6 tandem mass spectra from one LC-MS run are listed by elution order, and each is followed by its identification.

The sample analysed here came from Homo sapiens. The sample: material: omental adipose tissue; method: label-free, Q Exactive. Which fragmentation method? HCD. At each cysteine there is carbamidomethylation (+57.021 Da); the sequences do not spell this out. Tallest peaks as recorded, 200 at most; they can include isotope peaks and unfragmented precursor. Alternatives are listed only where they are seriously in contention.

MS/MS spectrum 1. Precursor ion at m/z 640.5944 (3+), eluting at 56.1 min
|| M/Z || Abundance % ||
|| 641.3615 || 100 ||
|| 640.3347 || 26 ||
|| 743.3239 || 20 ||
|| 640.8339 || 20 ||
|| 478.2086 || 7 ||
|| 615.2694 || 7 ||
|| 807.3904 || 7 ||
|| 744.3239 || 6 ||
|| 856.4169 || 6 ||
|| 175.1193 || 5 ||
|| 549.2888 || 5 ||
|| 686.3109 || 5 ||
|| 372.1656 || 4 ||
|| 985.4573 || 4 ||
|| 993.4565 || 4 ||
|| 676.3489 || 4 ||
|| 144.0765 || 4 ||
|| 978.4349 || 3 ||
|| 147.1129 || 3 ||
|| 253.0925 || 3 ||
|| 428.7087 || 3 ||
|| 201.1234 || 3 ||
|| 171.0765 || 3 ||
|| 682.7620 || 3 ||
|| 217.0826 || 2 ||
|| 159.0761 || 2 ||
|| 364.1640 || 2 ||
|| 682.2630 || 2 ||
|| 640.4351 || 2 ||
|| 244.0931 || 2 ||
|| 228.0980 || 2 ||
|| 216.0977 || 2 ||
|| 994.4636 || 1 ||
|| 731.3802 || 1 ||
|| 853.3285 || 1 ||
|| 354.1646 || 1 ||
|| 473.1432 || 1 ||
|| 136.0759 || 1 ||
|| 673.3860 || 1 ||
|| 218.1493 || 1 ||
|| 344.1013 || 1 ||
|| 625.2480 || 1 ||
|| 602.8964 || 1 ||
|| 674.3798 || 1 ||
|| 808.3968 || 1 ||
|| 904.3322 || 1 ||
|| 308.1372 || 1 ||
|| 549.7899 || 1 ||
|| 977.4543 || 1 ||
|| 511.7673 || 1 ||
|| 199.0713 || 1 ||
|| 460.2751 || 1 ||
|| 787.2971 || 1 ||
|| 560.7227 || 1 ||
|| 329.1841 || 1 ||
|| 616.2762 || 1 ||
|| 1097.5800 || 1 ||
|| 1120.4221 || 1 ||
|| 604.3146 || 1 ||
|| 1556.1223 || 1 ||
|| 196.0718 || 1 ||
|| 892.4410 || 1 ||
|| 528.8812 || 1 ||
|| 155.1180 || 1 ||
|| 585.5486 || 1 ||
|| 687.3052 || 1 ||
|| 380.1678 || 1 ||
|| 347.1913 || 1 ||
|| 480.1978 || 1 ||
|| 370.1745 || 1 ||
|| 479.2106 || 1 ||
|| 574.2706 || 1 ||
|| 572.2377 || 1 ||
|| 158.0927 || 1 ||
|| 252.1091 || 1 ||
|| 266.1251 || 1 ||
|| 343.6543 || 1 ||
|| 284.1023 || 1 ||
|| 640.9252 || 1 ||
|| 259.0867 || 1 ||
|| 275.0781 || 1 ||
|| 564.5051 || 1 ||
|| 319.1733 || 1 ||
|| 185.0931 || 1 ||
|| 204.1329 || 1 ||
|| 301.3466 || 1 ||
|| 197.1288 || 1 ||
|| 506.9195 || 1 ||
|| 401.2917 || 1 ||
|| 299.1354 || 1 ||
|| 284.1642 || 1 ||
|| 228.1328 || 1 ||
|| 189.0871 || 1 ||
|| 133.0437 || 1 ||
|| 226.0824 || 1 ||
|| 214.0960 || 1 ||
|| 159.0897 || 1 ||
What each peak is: 147.1129 [y1 +K], 204.1329 [y2 +G], 364.1640 [y3 +C], 478.2086 [y4 +N], 615.2694 [y5 +H], 308.1372 [y5²⁺], 686.3109 [y6 +A], 343.6543 [y6²⁺], 743.3239 [y7 +G], 372.1656 [y7²⁺], 856.4169 [y8 +I], 428.7087 [y8²⁺], 985.4573 [y9 +E], 266.1251 [int(GAH)], 380.1678 [int(GAHN)], 133.0437 [immonium C(cam)], 479.2106 [y4 isotope], 616.2762 [y5 isotope], 744.3239 [y7 isotope]
First choice: [Acetyl]-CTDINECEIGAHNCGK (firm)
Precursor mass error: +0.3 ppm | Protein match: Fibrillin-1 (FBN1, P35555) | Species: Homo sapiens | Order taken from the database: C1-C7

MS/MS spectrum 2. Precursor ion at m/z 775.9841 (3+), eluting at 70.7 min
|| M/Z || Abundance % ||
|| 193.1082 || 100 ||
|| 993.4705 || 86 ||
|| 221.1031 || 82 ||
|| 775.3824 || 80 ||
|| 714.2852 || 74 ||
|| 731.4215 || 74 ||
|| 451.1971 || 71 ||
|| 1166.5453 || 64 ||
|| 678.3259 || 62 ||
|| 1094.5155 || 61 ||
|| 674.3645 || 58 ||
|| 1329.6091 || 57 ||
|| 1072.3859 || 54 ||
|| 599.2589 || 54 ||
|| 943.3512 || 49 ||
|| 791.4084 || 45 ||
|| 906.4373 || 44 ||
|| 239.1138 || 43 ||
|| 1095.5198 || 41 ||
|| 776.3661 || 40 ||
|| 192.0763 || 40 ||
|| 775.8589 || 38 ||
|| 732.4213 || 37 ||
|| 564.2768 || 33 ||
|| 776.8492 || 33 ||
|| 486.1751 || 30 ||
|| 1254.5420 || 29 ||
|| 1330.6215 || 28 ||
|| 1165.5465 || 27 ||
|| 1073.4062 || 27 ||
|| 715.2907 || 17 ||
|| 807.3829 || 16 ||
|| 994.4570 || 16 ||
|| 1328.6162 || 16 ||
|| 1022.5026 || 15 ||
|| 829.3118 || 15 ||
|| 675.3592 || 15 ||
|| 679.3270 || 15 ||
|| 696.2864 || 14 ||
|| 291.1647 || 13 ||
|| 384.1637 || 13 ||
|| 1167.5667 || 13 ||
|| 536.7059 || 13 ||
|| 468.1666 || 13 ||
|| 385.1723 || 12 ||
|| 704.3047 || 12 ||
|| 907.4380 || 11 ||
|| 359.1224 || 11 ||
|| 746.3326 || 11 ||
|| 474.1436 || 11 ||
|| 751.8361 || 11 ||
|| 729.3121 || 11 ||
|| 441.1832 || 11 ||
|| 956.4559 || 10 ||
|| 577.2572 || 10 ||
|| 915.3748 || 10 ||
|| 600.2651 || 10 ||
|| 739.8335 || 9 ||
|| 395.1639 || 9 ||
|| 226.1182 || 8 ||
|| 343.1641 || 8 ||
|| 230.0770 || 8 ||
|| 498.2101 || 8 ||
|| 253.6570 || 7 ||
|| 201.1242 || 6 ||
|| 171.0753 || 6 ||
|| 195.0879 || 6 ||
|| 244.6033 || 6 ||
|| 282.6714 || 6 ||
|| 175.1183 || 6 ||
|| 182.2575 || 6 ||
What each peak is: 291.1647 [y3 +GSK], 451.1971 [y4 +C], 564.2768 [y5 +L], 678.3259 [y6 +N], 791.4084 [y7 +I], 906.4373 [y8 +D], 993.4705 [y9 +S], 1094.5155 [y10 +T], 1254.5420 [y11 +C], 239.1138 [b2 +HT], 486.1751 [b4 +SC], 599.2589 [b5 +I], 714.2852 [b6 +D], 829.3118 [b7 +N[Deamidated]], 943.3512 [b8 +N], 1072.3859 [b9 +E], 536.7059 [b9²⁺], 221.1031 [b2-H2O], 468.1666 [b4-H2O], 696.2864 [b6-H2O], 230.0770 [int(N[Deamidated]N)], 474.1436 [int(DN[Deamidated]NE)], 600.2651 [b5 isotope], 679.3270 [y6 isotope], 715.2907 [b6 isotope], 907.4380 [y8 isotope], 1095.5198 [y10 isotope]
First choice: HTSCIDN[Deamidated]NECTSDINLCGSK (good)
Precursor mass error: -0.1 ppm | Protein match: Fibrillin-1 (FBN1, P35555) | Species: Homo sapiens | Order taken from the database: H1-T2, S3-C4, G18-K20

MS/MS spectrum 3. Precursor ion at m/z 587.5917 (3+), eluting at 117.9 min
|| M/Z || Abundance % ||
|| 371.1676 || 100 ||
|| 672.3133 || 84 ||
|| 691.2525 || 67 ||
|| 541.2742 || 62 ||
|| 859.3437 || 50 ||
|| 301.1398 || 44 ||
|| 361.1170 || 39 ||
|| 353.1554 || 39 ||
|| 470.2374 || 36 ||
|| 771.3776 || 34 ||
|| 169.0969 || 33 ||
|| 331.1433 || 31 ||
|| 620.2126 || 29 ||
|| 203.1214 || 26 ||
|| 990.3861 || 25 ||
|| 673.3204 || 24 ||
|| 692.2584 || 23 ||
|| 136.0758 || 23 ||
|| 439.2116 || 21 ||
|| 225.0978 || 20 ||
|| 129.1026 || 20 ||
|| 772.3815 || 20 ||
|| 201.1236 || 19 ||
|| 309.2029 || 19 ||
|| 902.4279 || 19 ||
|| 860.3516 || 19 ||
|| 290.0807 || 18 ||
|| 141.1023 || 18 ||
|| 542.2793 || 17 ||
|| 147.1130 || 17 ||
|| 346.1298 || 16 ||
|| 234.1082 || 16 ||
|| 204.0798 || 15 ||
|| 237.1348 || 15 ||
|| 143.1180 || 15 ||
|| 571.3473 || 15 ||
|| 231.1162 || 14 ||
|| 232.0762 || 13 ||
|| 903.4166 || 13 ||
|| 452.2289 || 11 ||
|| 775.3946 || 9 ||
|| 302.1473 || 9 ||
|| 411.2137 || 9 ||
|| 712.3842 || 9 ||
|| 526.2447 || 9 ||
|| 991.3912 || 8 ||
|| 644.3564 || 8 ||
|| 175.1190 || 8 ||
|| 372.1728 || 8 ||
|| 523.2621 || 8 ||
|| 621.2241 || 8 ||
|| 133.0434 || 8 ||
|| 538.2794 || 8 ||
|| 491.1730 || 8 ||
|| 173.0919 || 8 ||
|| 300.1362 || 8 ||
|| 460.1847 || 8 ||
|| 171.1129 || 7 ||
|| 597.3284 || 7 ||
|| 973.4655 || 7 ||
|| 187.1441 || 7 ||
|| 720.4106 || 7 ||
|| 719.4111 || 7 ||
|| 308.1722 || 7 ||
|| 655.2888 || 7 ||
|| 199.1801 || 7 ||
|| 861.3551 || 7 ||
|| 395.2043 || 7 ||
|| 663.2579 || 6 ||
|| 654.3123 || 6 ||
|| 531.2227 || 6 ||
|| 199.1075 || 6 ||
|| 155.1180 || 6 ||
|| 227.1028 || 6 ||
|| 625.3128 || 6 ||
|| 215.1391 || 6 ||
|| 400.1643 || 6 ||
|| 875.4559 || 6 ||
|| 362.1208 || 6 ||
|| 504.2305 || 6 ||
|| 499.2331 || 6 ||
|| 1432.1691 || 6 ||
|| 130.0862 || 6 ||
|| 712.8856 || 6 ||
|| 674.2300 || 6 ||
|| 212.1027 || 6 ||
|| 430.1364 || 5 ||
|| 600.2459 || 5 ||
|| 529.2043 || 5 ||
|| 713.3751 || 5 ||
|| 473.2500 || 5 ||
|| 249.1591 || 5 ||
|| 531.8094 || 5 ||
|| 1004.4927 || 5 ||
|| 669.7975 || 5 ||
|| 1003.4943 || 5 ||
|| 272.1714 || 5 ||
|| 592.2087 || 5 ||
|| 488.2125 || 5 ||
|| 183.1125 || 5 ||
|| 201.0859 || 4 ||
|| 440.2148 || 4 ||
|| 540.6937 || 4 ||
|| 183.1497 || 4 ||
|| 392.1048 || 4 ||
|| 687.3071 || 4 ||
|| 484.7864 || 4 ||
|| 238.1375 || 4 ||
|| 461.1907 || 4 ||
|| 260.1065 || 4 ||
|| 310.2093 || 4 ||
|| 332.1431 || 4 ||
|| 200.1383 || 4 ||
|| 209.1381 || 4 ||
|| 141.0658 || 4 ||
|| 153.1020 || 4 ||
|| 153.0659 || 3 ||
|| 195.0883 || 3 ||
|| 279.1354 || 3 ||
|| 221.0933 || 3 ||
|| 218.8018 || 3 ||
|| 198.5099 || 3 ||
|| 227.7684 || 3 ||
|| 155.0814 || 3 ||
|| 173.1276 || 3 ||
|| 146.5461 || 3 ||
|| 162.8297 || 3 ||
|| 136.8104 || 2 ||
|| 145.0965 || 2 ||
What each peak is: 234.1082 [y2 +SQ], 371.1676 [y3 +H], 470.2374 [y4 +V], 541.2742 [y5 +A], 672.3133 [y6 +M], 771.3776 [y7 +V], 902.4279 [y8 +M], 973.4655 [y9 +A], 232.0762 [b2 +CA], 331.1433 [b3 +V], 491.1730 [b4 +C], 620.2126 [b5 +E], 691.2525 [b6 +A], 859.3437 [b8 +PA], 990.3861 [b9 +M], 353.1554 [y3-H2O], 452.2289 [y4-H2O], 523.2621 [y5-H2O], 654.3123 [y6-H2O], 655.2888 [y6-NH3], 133.0434 [a1], 204.0798 [a2], 663.2579 [a6], 141.1023 [int(AP-CO)], 143.1180 [int(AV-CO)], 169.0969 [int(AP)], 171.1129 [int(AV)], 173.0919 [int(EA-CO)], 201.0859 [int(EA)], 203.1214 [int(MV-CO)], 209.1381 [int(VH-CO)], 225.0978 [int(HS)], 231.1162 [int(MV)], 237.1348 [int(VH)], 260.1065 [int(VC)], 290.0807 [int(CE)], 300.1362 [int(PAM)], 308.1722 [int(AVH)], 361.1170 [int(CEA)], 395.2043 [int(AVHS)], 439.2116 [int(MAVH)], 460.1847 [int(AVCE)], 238.1375 [int(VH) isotope], 332.1431 [b3 isotope], 362.1208 [int(CEA) isotope], 372.1728 [y3 isotope], 440.2148 [int(MAVH) isotope], 461.1907 [int(AVCE) isotope], 542.2793 [y5 isotope], 673.3204 [y6 isotope], 692.2584 [b6 isotope], 772.3815 [y7 isotope], 860.3516 [b8 isotope], 861.3551 [b8 2nd isotope], 991.3912 [b9 isotope]
First choice: CAVCEAPAMVMAVHSQ (firm)
Precursor mass error: +1.1 ppm | Protein match: Collagen alpha-1(IV) chain (COL4A1, P02462) | Species: Homo sapiens | Order taken from the database: C1-A2, S15-Q16

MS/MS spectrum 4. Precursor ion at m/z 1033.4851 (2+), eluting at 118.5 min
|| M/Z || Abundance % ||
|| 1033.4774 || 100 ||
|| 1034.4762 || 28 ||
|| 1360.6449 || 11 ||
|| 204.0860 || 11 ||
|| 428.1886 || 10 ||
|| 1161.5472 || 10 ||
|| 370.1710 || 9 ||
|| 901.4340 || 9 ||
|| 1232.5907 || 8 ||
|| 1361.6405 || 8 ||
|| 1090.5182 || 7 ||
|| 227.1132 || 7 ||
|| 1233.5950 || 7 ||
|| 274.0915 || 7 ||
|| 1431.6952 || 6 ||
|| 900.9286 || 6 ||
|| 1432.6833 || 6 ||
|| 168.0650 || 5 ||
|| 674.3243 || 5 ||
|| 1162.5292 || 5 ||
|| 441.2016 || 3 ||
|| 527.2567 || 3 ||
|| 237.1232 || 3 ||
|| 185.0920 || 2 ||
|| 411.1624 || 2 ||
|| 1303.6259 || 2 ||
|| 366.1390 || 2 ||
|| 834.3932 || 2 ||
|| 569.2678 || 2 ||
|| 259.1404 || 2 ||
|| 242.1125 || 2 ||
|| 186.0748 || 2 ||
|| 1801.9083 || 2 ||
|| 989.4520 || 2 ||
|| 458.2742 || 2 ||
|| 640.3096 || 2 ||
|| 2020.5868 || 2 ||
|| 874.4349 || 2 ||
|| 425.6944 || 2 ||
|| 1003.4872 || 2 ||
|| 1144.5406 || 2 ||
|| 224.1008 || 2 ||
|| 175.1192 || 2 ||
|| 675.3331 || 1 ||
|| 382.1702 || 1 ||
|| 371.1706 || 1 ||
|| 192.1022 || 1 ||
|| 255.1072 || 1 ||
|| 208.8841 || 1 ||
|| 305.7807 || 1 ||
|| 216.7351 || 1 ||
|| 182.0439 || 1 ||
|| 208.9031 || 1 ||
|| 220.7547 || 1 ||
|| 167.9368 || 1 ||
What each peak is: 227.1132 [y2 +HA], 428.1886 [y4 +SN], 527.2567 [y5 +V], 674.3243 [y6 +F], 874.4349 [y8 +SL], 1003.4872 [y9 +E], 1090.5182 [y10 +S], 1161.5472 [y11 +A], 1232.5907 [y12 +A], 1303.6259 [y13 +A], 1360.6449 [y14 +G], 1431.6952 [y15 +A], 900.9286 [y19²⁺], 411.1624 [y4-NH3], 237.1232 [a2], 185.0920 [int(PS)], 224.1008 [int(PSG-H2O)], 242.1125 [int(PSG)], 370.1710 [int(PSGQ)], 371.1706 [int(PSGQ) isotope], 675.3331 [y6 isotope], 901.4340 [y19²⁺ isotope], 1233.5950 [y12 isotope], 1361.6405 [y14 isotope]
First choice: YTPSGQAGAAASESLFVSNHA isolated at M+1 (good)
Protein match: Fructose-bisphosphate aldolase A (ALDOA, P04075) | Species: Homo sapiens | Order taken from the database: Y1-T2, P3-Q6, S14-L15, S18-N19, H20-A21

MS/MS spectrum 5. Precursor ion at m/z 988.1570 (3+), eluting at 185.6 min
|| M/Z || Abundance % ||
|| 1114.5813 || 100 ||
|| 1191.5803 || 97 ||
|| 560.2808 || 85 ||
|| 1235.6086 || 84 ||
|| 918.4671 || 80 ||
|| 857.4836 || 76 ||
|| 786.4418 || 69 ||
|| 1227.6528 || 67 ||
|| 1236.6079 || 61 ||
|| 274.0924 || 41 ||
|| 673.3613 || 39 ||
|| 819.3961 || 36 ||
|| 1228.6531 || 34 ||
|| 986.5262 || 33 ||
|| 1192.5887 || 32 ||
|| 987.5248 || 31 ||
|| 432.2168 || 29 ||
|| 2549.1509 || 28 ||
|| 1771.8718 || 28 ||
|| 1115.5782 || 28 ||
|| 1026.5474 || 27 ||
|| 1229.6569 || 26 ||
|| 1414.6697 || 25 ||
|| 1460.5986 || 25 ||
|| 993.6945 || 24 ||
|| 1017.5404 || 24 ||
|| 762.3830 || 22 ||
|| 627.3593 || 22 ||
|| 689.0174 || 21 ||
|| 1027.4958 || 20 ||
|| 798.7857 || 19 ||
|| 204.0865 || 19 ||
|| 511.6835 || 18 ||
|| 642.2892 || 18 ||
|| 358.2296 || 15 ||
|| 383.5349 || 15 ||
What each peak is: 432.2168 [y3 +QER], 560.2808 [y4 +Q], 673.3613 [y5 +L], 786.4418 [y6 +L], 857.4836 [y7 +A], 986.5262 [y8 +E], 1114.5813 [y9 +Q], 1227.6528 [y10 +L], 762.3830 [b7], 819.3961 [b8 +G], 918.4671 [b9 +V], 1191.5803 [b11 +LC], 987.5248 [y8 isotope], 1115.5782 [y9 isotope], 1192.5887 [b11 isotope], 1228.6531 [y10 isotope], 1229.6569 [y10 2nd isotope]
First choice: LHADPDLGVLCPTGCQLQEALLQQER isolated at M+1 (good)
Protein match: Fibrinogen beta chain (FGB, P02675) | Species: Homo sapiens | Order taken from the database: L1-L7, L10-C11, P12-Q16, Q24-R26

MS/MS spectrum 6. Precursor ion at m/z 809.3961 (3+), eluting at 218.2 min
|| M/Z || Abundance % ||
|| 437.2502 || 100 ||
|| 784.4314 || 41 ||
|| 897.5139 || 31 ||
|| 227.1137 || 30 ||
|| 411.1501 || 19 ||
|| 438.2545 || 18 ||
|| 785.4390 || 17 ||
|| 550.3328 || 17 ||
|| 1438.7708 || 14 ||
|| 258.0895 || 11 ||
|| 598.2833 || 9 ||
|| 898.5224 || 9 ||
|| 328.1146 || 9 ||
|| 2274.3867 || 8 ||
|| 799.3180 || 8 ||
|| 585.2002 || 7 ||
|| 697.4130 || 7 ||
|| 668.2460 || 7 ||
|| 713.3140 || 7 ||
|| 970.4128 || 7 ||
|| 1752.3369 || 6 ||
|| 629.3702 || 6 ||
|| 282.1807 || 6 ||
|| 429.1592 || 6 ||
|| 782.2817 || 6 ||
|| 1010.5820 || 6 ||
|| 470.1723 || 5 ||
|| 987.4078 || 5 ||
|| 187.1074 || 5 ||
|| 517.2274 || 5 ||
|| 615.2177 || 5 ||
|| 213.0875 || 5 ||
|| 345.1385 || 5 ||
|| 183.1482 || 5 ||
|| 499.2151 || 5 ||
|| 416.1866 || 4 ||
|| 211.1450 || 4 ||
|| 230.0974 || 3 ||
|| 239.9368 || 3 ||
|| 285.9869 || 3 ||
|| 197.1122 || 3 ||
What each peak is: 227.1137 [y2 +AH], 437.2502 [y4 +PL], 550.3328 [y5 +L], 697.4130 [y6 +F], 784.4314 [y7 +S], 897.5139 [y8 +I], 1010.5820 [y9 +L], 1438.7708 [y13], 517.2274 [b5], 987.4078 [b9], 499.2151 [b5-H2O], 598.2833 [b6-H2O], 713.3140 [b7-NH3], 970.4128 [b9-NH3], 183.1482 [int(LP-CO)], 211.1450 [int(LP)], 213.0875 [int(PD)], 230.0974 [int(PC-CO)], 258.0895 [int(PC)], 282.1807 [int(PLA)], 328.1146 [int(PDD)], 345.1385 [int(TEN)], 429.1592 [int(PDDT)], 470.1723 [int(PCPD)], 585.2002 [int(PCPDD)], 438.2545 [y4 isotope], 785.4390 [y7 isotope], 898.5224 [y8 isotope]
First choice: ATENTVNPCPDDTLISFLPLAH isolated at M+1 (good)
Protein match: Long-chain-fatty-acid--CoA ligase 1 (ACSL1, P33121) | Species: Homo sapiens | Order taken from the database: A1-T5, V6-C9, P10-T13, P19-L20, A21-H22